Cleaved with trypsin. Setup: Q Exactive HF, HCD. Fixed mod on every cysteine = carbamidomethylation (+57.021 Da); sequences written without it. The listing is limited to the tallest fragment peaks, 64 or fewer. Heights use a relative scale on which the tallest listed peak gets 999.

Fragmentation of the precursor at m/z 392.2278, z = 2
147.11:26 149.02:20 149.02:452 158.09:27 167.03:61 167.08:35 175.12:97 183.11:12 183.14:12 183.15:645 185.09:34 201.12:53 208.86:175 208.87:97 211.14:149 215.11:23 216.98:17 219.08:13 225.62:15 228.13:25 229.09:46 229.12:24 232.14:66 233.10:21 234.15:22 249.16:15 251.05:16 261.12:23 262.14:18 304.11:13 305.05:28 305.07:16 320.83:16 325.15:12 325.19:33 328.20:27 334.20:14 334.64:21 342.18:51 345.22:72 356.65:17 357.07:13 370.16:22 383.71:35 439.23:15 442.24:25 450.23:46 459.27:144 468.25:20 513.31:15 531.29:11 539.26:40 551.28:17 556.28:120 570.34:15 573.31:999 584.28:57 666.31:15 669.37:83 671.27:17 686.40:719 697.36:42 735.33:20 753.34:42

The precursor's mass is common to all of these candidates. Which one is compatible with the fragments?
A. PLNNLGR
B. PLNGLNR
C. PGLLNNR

Candidate A. Tally of matched b and y ions: 9 for A, 6 for B and 2 for C.

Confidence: almost certain, 99%
Peak identities: 158.09 -> y1-NH3, 175.12 -> y1, 183.15 -> a2, 211.14 -> b2, 215.11 -> y2-NH3, 228.13 -> LN internal, 229.09 -> NN internal, 232.14 -> y2, 325.19 -> b3, 328.20 -> y3-NH3, 342.18 -> LNN internal, 345.22 -> y3, 383.71 -> precursor-NH3^2+, 439.23 -> b4, 442.24 -> y4-NH3, 459.27 -> y4, 556.28 -> y5-NH3, 573.31 -> y5, 669.37 -> y6-NH3, 686.40 -> y6